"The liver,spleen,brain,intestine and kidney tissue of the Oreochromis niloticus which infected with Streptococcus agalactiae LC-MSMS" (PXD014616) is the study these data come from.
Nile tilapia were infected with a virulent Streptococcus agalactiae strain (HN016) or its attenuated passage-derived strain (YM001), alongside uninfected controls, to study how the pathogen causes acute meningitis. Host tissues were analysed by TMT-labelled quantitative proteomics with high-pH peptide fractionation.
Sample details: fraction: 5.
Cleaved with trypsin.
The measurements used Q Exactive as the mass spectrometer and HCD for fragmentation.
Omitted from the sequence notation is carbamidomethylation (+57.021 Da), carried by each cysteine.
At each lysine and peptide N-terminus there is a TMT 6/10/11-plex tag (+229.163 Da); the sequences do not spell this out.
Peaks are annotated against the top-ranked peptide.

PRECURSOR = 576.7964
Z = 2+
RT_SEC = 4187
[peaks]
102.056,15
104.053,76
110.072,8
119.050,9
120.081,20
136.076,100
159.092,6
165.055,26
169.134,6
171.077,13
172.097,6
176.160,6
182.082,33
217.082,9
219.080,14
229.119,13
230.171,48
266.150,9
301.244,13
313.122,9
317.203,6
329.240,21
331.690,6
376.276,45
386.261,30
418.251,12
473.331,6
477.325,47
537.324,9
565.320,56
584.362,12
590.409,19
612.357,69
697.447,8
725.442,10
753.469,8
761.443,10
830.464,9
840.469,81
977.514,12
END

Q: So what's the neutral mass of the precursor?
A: From (m/z − 1.00728) × 2 we get 1151.578 Da.

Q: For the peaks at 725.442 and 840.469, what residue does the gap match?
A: Taking the difference yields 115.027, in agreement with aspartate (D), residue mass 115.027.

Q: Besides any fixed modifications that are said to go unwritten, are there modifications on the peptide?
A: Modifications to report: none.

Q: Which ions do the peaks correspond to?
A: {"y1": 182.08, "y2": 313.12, "b1": 329.24, "b2": 386.26, "b4": 612.36, "b5": 725.44, "b6": 840.47, "a1": 301.24, "a4": 584.36, "a5": 697.45, "ID internal": 229.12, "immonium E": 102.06, "immonium M": 104.05, "immonium Y": 136.08, "whole tag": 230.17}

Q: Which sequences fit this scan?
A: VGPEIDMY (confident)

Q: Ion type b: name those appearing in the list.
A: b1, b2, b4, b5 and b6.

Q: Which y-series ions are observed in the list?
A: y1 and y2.